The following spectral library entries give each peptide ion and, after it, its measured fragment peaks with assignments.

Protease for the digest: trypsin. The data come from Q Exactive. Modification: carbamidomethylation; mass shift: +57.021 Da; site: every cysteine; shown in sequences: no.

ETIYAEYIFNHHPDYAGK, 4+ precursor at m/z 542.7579
136.075 ... 100 (Y immonium)
650.314 ... 26 (y6+)
207.112 ... 19 (int(YA-CO))
1185.546 ... 17 (y10+)
129.102 ... 14 (y1-H2O+)
140.070 ... 13
120.081 ... 13 (F immonium)
249.159 ... 12 (int(IY-CO))
235.106 ... 12 (int(YA))
110.072 ... 12 (H immonium)
204.134 ... 11 (y2+)
102.055 ... 10 (a1+)
364.149 ... 10 (int(YAE))
213.086 ... 9 (b2-H2O+)
787.367 ... 9 (y7+)
438.234 ... 8 (y4+)
201.087 ... 8 (int(AE))
924.429 ... 6 (y8+)
187.144 ... 6
119.049 ... 6
1461.684 ... 6 (y12+)
275.171 ... 6 (y3+)
185.092 ... 6
451.229 ... 5
173.092 ... 5 (int(AE-CO))
130.086 ... 5 (y1-NH3+)
147.112 ... 5 (y1+)
536.233 ... 5 (y5-NH3+)
293.112 ... 4 (int(EY))
794.370 ... 4
1038.469 ... 4 (y9+)
265.117 ... 4 (int(EY-CO))
277.154 ... 4 (int(IY))
399.176 ... 4 (int(FNH))
769.360 ... 3 (y7-H2O+)
376.149 ... 3 (int(PDY))
158.081 ... 3
564.315 ... 3
186.123 ... 3 (y2-H2O+)
195.076 ... 3
175.119 ... 3
275.126 ... 3 (int(HH))
447.186 ... 3 (int(PDYA))
679.341 ... 3
812.379 ... 3
895.407 ... 3
508.242 ... 3
326.168 ... 3 (b3-H2O+)
553.263 ... 2 (y5+)
280.166 ... 2
649.813 ... 2 (y11++)
247.107 ... 2
332.135 ... 2
308.160 ... 2
252.109 ... 2 (int(NH))
304.162 ... 2
1590.736 ... 2 (y13+)
288.203 ... 2
155.081 ... 2
167.082 ... 2
235.082 ... 2
203.103 ... 2 (a2+)
231.097 ... 2 (b2+)
381.166 ... 2
Est. probability: 0.99